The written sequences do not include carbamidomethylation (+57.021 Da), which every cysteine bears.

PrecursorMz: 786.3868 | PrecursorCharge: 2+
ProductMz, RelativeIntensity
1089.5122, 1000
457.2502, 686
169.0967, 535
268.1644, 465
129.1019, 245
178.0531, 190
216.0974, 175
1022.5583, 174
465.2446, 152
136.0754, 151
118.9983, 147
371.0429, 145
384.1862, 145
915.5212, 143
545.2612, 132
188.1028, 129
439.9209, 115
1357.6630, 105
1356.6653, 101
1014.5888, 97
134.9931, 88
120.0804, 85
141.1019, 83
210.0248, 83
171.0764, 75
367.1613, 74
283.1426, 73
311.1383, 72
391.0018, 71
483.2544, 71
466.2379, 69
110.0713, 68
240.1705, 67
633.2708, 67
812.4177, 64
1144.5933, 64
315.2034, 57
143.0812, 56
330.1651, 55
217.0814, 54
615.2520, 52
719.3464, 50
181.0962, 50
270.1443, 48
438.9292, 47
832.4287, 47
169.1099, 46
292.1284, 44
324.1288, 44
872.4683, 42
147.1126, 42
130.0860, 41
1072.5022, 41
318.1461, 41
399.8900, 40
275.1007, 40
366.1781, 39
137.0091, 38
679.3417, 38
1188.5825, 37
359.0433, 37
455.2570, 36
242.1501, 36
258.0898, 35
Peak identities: none
Hits: unassigned
Neutral mass: 1570.759 Da

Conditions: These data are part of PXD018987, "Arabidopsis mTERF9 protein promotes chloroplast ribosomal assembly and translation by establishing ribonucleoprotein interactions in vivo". The sample derives from Arabidopsis thaliana. Instrument = Q Exactive.